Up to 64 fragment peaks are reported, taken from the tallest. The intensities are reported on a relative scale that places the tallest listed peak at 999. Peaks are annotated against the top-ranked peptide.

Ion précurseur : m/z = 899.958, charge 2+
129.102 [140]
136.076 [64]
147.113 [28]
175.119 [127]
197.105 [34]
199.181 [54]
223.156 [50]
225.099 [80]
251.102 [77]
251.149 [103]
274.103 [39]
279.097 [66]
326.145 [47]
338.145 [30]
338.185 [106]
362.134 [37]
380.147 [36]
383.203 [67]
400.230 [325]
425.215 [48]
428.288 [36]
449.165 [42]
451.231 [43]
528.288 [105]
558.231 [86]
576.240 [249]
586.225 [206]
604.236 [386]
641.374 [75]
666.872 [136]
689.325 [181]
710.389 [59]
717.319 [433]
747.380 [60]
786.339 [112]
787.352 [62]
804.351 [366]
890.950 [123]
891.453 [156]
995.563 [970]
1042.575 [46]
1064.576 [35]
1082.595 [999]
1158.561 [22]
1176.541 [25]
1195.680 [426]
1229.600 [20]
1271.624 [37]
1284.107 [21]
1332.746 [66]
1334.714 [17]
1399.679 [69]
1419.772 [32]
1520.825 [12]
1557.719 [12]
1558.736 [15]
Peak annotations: 175.119: y1 +R, 400.230: y3 +PQ, 528.288: y4 +Q, 641.374: y5 +I, 995.563: y9, 1082.595: y10 +S, 1195.680: y11 +L, 1332.746: y12 +H, 666.872: y12 2+, 1419.772: y13 +S, 710.389: y13 2+, 1520.825: y14 +T, 279.097: b2 +DY, 380.147: b3 +T, 604.236: b5 +SH, 717.319: b6 +L, 804.351: b7 +S, 1271.624: b12, 1399.679: b13 +Q, 383.203: y3-NH3, 1064.576: y10-H2O, 362.134: b3-H2O, 449.165: b4-H2O, 586.225: b5-H2O, 786.339: b7-H2O, 251.102: a2, 576.240: a5, 689.325: a6, 890.950: parent-H2O 2+, 197.105: int. SH-CO, 223.156: int. HL-CO, 225.099: int. SH, 251.149: int. HL, 326.145: int. TSH, 338.185: int. SHL, 425.215: int. SHLS, 136.076: imm. Y, 891.453: parent-H2O 2+ 13C
Top hit: DYTSHLSPGSIIQPQR [99%]
Backbone bonds with an ion: 10 of 15
Protein: Nuclear receptor corepressor 2 (Ncor2, Q9WU42)
Organism: Mus musculus
Observed mass: 1797.901 Da
Residues whose order the peaks leave open: D1-Y2, P8-I11, P14-Q15

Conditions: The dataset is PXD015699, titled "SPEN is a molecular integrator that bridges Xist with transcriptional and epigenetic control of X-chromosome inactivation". Sample source (organism): Mus musculus. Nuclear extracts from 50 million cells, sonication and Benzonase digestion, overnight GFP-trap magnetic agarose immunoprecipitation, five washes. Sample conditions: material: nuclear extract; extract: GFP-trap immunoprecipitate. The protease used was trypsin. Mass spectrometer: Q Exactive HF-X. Fragmentation method: HCD.